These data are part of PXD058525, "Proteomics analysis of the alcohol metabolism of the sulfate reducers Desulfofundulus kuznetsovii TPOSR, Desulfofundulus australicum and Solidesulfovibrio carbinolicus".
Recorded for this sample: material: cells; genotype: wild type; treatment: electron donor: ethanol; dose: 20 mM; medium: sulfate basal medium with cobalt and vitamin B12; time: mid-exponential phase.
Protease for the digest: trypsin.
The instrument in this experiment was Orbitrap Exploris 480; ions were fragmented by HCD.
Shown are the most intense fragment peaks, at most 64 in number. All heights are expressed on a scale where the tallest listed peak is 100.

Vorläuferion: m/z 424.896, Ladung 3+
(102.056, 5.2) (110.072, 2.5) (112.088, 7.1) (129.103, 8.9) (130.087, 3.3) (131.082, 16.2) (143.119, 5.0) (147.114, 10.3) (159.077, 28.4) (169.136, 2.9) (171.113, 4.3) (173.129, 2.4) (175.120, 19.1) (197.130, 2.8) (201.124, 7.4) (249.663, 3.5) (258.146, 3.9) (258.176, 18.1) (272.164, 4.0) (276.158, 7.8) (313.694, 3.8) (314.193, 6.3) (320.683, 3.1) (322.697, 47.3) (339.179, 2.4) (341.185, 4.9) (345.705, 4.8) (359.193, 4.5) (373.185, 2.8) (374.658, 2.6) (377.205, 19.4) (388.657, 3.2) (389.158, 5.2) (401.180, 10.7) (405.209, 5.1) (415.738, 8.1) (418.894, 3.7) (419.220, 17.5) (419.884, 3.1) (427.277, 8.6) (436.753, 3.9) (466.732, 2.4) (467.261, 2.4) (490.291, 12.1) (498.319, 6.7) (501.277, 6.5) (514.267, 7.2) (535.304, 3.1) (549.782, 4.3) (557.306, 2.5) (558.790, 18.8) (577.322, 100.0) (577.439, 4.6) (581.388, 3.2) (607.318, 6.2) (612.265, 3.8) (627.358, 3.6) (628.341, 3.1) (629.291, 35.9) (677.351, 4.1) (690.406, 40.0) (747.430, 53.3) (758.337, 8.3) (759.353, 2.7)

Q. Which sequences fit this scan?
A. RDELDEALRR - 0.99

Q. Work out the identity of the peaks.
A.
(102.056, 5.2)[immonium E] (110.072, 2.5)[unassigned] (112.088, 7.1)[immonium R-NH3] (129.103, 8.9)[unassigned] (130.087, 3.3)[unassigned] (131.082, 16.2)[unassigned] (143.119, 5.0)[unassigned] (147.114, 10.3)[unassigned] (159.077, 28.4)[unassigned] (169.136, 2.9)[unassigned] (171.113, 4.3)[unassigned] (173.129, 2.4)[unassigned] (175.120, 19.1)[y1] (197.130, 2.8)[unassigned] (201.124, 7.4)[unassigned] (249.663, 3.5)[y4-NH3 2+] (258.146, 3.9)[unassigned] (258.176, 18.1)[y4 2+] (272.164, 4.0)[unassigned] (276.158, 7.8)[unassigned] (313.694, 3.8)[y5-H2O 2+] (314.193, 6.3)[y2-NH3] (320.683, 3.1)[unassigned] (322.697, 47.3)[y5 2+] (339.179, 2.4)[unassigned] (341.185, 4.9)[unassigned] (345.705, 4.8)[unassigned] (359.193, 4.5)[unassigned] (373.185, 2.8)[a3] (374.658, 2.6)[unassigned] (377.205, 19.4)[unassigned] (388.657, 3.2)[unassigned] (389.158, 5.2)[unassigned] (401.180, 10.7)[b3] (405.209, 5.1)[unassigned] (415.738, 8.1)[unassigned] (418.894, 3.7)[parent-H2O 3+] (419.220, 17.5)[parent-NH3 3+] (419.884, 3.1)[unassigned] (427.277, 8.6)[y3-NH3] (436.753, 3.9)[y7 2+] (466.732, 2.4)[unassigned] (467.261, 2.4)[unassigned] (490.291, 12.1)[unassigned] (498.319, 6.7)[y4-NH3] (501.277, 6.5)[y8 2+] (514.267, 7.2)[b4] (535.304, 3.1)[unassigned] (549.782, 4.3)[b9 2+] (557.306, 2.5)[unassigned] (558.790, 18.8)[y9 2+] (577.322, 100.0)[unassigned] (577.439, 4.6)[unassigned] (581.388, 3.2)[unassigned] (607.318, 6.2)[unassigned] (612.265, 3.8)[b5-NH3] (627.358, 3.6)[y5-NH3] (628.341, 3.1)[unassigned] (629.291, 35.9)[b5] (677.351, 4.1)[unassigned] (690.406, 40.0)[unassigned] (747.430, 53.3)[unassigned] (758.337, 8.3)[b6] (759.353, 2.7)[unassigned]
Looks chimeric with: TGISLTEK, 2+, precursor 424.74. Ions: y1 147.114, b2 159.077, b3 272.164, y2 276.158, b4 359.193, y3 377.205, y4 490.291, y5 577.322, y6 690.406, y7 747.430